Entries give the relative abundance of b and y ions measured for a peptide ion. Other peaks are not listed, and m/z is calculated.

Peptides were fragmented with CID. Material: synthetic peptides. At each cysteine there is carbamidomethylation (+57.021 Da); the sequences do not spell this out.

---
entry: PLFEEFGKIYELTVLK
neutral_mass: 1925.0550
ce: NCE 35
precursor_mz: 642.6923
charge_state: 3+
mz: [211.144, 230.660, 260.197, 287.202, 358.213, 359.265, 433.255, 460.313, 474.745, 487.255, 489.797, 531.287, 553.845, 573.397, 582.355, 612.819, 616.298, 655.890, 677.340, 702.440, 720.411, 733.882, 763.366, 784.932, 820.388, 833.940, 865.503, 915.008, 948.483, 978.587, 1061.567, 1106.682, 1163.703, 1224.630, 1310.772, 1353.672, 1439.814, 1466.757, 1567.804, 1568.857, 1666.873]
intensity: [17, 1, 5, 1, 7, 5, 4, 10, 2, 10, 5, 18, 8, 22, 7, 7, 17, 35, 7, 33, 21, 5, 14, 67, 10, 4, 69, 100, 23, 27, 6, 2, 5, 1, 2, 1, 2, 1, 1, 1, 1]
ann: ["b2", "y4++", "y2", "y5++", "b3", "y3", "y7++", "y4", "b8++", "b4", "y8++", "b9++", "y9++", "y5", "y10++", "b10++", "b5", "y11++", "b11++", "y6", "y12++", "b12++", "b6", "y13++", "b7", "b14++", "y7", "y15++", "b8", "y8", "b9", "y9", "y10", "b10", "y11", "b11", "y12", "b12", "b13", "y13", "b14"]

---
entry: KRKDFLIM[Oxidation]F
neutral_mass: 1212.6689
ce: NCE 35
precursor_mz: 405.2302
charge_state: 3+
mz: [143.105, 166.086, 207.153, 264.666, 285.203, 313.122, 394.742, 413.298, 426.206, 451.285, 465.244, 524.802, 528.325, 539.290, 543.294, 675.394, 686.358, 788.478, 901.562]
intensity: [1, 12, 1, 1, 1, 3, 1, 1, 1, 11, 1, 100, 1, 1, 1, 1, 1, 1, 1]
ann: ["b2++", "y1", "b3++", "b4++", "b2", "y2", "b6++", "b3", "y3", "b7++", "y7++", "b8++", "b4", "y4", "y8++", "b5", "y5", "b6", "b7"]

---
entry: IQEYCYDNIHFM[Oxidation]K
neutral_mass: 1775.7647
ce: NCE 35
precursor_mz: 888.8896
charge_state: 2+
mz: [294.148, 371.193, 403.205, 441.217, 534.256, 542.250, 578.276, 622.265, 691.360, 694.286, 703.797, 742.319, 768.318, 805.403, 815.837, 857.350, 920.429, 972.377, 1083.493, 1086.420, 1199.504, 1243.523, 1336.563, 1406.587, 1483.631, 1535.629, 1630.667, 1663.688]
intensity: [6, 11, 1, 16, 5, 1, 31, 3, 6, 4, 4, 3, 14, 23, 3, 100, 18, 13, 25, 4, 16, 31, 23, 22, 11, 20, 2, 1]
ann: ["y2", "b3", "y6++", "y3", "b4", "y8++", "y4", "y9++", "y5", "b5", "y10++", "b11++", "y11++", "y6", "b12++", "b6", "y7", "b7", "y8", "b8", "b9", "y9", "b10", "y10", "b11", "y11", "b12", "y12"]

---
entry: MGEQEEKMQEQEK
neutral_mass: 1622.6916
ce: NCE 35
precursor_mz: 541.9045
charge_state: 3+
mz: [189.069, 267.132, 276.155, 318.112, 331.161, 396.681, 404.214, 416.679, 446.170, 460.729, 482.199, 525.250, 533.257, 546.228, 575.213, 589.772, 610.750, 653.801, 661.315, 674.779, 704.256, 718.322, 739.300, 746.833, 792.356, 832.351, 920.451, 963.391, 1049.493, 1091.450, 1178.536, 1220.492, 1306.594]
intensity: [2, 1, 1, 2, 1, 1, 1, 1, 1, 3, 1, 5, 3, 1, 1, 7, 1, 11, 3, 1, 1, 15, 1, 100, 2, 1, 1, 1, 1, 1, 1, 1, 1]
ann: ["b2", "y4++", "y2", "b3", "y5++", "y6++", "y3", "b7++", "b4", "y7++", "b8++", "y8++", "y4", "b9++", "b5", "y9++", "b10++", "y10++", "y5", "b11++", "b6", "y11++", "b12++", "y12++", "y6", "b7", "y7", "b8", "y8", "b9", "y9", "b10", "y10"]

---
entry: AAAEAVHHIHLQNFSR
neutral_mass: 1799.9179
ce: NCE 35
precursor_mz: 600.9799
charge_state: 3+
mz: [175.119, 205.113, 214.119, 262.135, 262.151, 326.164, 343.161, 382.706, 394.196, 409.219, 414.198, 450.738, 451.236, 507.778, 513.267, 519.267, 523.262, 576.307, 639.839, 644.837, 650.326, 651.321, 694.371, 729.889, 764.405, 770.394, 787.385, 794.411, 813.910, 865.448, 900.469, 901.464, 1014.548, 1037.528, 1150.612, 1151.607, 1288.666]
intensity: [1, 1, 6, 2, 2, 2, 8, 2, 2, 3, 10, 2, 21, 20, 7, 29, 11, 65, 6, 100, 12, 24, 52, 96, 25, 4, 11, 60, 3, 9, 12, 24, 6, 3, 1, 4, 1]
ann: ["y1", "y3++", "b3", "y4++", "y2", "y5++", "b4", "y6++", "b8++", "y3", "b5", "b9++", "y7++", "y8++", "b6", "b10++", "y4", "y9++", "b12++", "y10++", "b7", "y5", "y11++", "y12++", "y6", "b14++", "b8", "y13++", "b15++", "y15++", "b9", "y7", "y8", "b10", "b11", "y9", "y10"]

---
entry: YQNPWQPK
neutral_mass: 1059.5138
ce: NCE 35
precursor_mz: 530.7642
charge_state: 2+
mz: [244.166, 292.129, 328.182, 372.224, 385.203, 406.172, 449.233, 503.225, 558.303, 655.356, 689.304, 769.399, 817.363, 897.458, 914.416]
intensity: [19, 57, 1, 5, 2, 20, 3, 3, 2, 58, 2, 100, 26, 1, 1]
ann: ["y2", "b2", "y5++", "y3", "y6++", "b3", "y7++", "b4", "y4", "y5", "b5", "y6", "b6", "y7", "b7"]

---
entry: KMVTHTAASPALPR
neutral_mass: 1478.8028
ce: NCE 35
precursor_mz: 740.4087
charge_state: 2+
mz: [260.143, 272.172, 359.211, 385.205, 385.256, 442.253, 456.293, 460.259, 464.239, 510.783, 512.766, 548.284, 553.346, 561.307, 597.318, 610.841, 640.378, 653.353, 676.361, 698.365, 711.415, 769.403, 782.452, 840.440, 883.500, 927.472, 1020.559, 1024.524, 1095.562, 1121.606, 1208.646, 1220.675, 1305.698, 1351.715]
intensity: [2, 13, 13, 5, 5, 14, 4, 12, 2, 11, 5, 3, 56, 35, 40, 30, 55, 8, 88, 33, 74, 21, 68, 32, 100, 30, 66, 4, 4, 54, 31, 15, 5, 5]
ann: ["b2", "y2", "b3", "b7++", "y3", "y9++", "y4", "b4", "b9++", "y10++", "b10++", "b11++", "y5", "y11++", "b5", "y12++", "y6", "b13++", "y13++", "b6", "y7", "b7", "y8", "b8", "y9", "b9", "y10", "b10", "b11", "y11", "b12", "y12", "b13", "y13"]

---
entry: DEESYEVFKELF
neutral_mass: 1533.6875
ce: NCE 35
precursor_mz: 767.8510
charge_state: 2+
mz: [245.077, 279.170, 374.119, 408.213, 456.247, 461.151, 536.308, 564.248, 581.295, 624.215, 628.770, 645.816, 683.376, 685.312, 710.338, 753.257, 782.445, 852.326, 911.487, 999.394, 1074.551, 1127.489, 1161.583, 1256.532, 1290.625, 1369.616, 1419.668]
intensity: [3, 9, 5, 4, 2, 4, 32, 7, 3, 6, 80, 5, 40, 95, 5, 18, 14, 28, 20, 30, 5, 16, 6, 100, 3, 29, 1]
ann: ["b2", "y2", "b3", "y3", "y7++", "b4", "y4", "b9++", "y9++", "b5", "b10++", "y10++", "y5", "b11++", "y11++", "b6", "y6", "b7", "y7", "b8", "y8", "b9", "y9", "b10", "y10", "b11", "y11"]

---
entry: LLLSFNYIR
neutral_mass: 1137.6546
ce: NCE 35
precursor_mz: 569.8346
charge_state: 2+
mz: [175.119, 227.175, 283.158, 288.203, 340.259, 356.692, 400.208, 427.292, 451.266, 456.751, 513.293, 565.309, 574.360, 688.403, 712.378, 799.410, 851.466, 912.494, 964.550, 1025.578]
intensity: [2, 34, 1, 5, 12, 1, 1, 7, 5, 33, 5, 4, 1, 2, 25, 62, 2, 100, 3, 2]
ann: ["y1", "b2", "y4++", "y2", "b3", "y5++", "y6++", "b4", "y3", "y7++", "y8++", "y4", "b5", "b6", "y5", "y6", "b7", "y7", "b8", "y8"]

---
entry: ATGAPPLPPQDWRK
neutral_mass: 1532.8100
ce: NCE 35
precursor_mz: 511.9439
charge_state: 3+
mz: [147.113, 173.092, 230.114, 245.150, 301.151, 303.214, 398.203, 415.219, 463.746, 489.293, 495.256, 520.288, 604.320, 608.340, 617.341, 652.859, 681.370, 694.359, 705.393, 731.894, 732.379, 802.446, 829.432, 926.484, 930.504, 1039.568, 1045.531, 1136.621, 1304.711]
intensity: [1, 3, 3, 1, 14, 1, 1, 1, 4, 2, 1, 1, 1, 3, 100, 3, 52, 1, 1, 1, 1, 1, 1, 1, 1, 1, 1, 1, 1]
ann: ["y1", "b2", "b3", "y3++", "b4", "y2", "b5", "y6++", "y7++", "y3", "b6", "y8++", "y4", "b7", "y10++", "y11++", "y12++", "b13++", "b8", "y13++", "y5", "b9", "y6", "y7", "b10", "y8", "b11", "y9", "y11"]

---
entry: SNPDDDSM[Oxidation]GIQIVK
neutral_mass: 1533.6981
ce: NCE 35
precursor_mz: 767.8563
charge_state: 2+
mz: [246.181, 299.135, 359.265, 414.162, 446.252, 487.324, 529.189, 561.279, 600.408, 618.792, 644.216, 657.429, 667.319, 724.340, 731.248, 804.465, 878.283, 891.497, 935.305, 1006.524, 1048.389, 1121.551, 1176.447, 1236.578, 1289.531, 1333.630, 1388.600]
intensity: [1, 1, 2, 1, 1, 6, 1, 1, 1, 1, 1, 3, 100, 1, 1, 1, 1, 3, 1, 3, 4, 2, 2, 1, 2, 3, 3]
ann: ["y2", "b3", "y3", "b4", "y8++", "y4", "b5", "y10++", "y5", "y11++", "b6", "y6", "y12++", "y13++", "b7", "y7", "b8", "y8", "b9", "y9", "b10", "y10", "b11", "y11", "b12", "y12", "b13"]

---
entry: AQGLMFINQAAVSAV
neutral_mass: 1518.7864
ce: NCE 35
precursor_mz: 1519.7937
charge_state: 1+
mz: [517.298, 645.357, 648.317, 759.400, 761.401, 872.484, 875.444, 1003.503, 1019.552, 1074.540, 1145.577, 1150.593, 1244.646, 1263.677, 1320.698, 1331.678, 1402.715, 1448.757]
intensity: [1, 1, 1, 4, 5, 1, 8, 6, 2, 15, 26, 1, 100, 1, 3, 23, 39, 1]
ann: ["y6", "y7", "b6", "y8", "b7", "y9", "b8", "b9", "y10", "b10", "b11", "y11", "b12", "y12", "y13", "b13", "b14", "y14"]